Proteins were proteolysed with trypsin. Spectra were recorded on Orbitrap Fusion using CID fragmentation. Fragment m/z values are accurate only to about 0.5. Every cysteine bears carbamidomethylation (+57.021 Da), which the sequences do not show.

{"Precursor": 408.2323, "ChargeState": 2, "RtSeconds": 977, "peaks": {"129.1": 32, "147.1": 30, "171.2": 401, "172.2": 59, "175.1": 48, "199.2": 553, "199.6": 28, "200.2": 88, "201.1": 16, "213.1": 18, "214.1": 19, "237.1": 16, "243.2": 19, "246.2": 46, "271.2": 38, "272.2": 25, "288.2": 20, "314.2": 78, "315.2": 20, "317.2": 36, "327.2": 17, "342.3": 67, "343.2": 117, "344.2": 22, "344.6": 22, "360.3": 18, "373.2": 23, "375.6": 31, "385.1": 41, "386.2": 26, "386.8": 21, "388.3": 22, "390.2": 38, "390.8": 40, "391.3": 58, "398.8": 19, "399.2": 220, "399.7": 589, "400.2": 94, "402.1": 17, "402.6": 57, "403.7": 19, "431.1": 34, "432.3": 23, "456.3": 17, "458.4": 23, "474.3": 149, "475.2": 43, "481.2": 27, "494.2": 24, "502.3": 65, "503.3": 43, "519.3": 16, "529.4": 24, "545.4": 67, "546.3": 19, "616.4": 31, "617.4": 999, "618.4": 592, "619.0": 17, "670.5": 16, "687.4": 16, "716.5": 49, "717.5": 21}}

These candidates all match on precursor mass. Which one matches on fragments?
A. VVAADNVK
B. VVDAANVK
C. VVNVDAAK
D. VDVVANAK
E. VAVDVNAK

Option B. Matched fragment ions of the b and y series: 9 for A, 11 for B, 5 for C, 5 for D and 6 for E.

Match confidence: 99%
Annotation: 129.1 [y1-H2O], 147.1 [y1], 171.2 [a2], 199.2 [b2], 246.2 [y2], 314.2 [b3], 342.3 [y3-H2O], 343.2 [y3-NH3], 360.3 [y3], 399.7 [prec-H2O(2+)], 456.3 [b5], 502.3 [y5], 617.4 [y6], 716.5 [y7], 717.5 [y7 13C]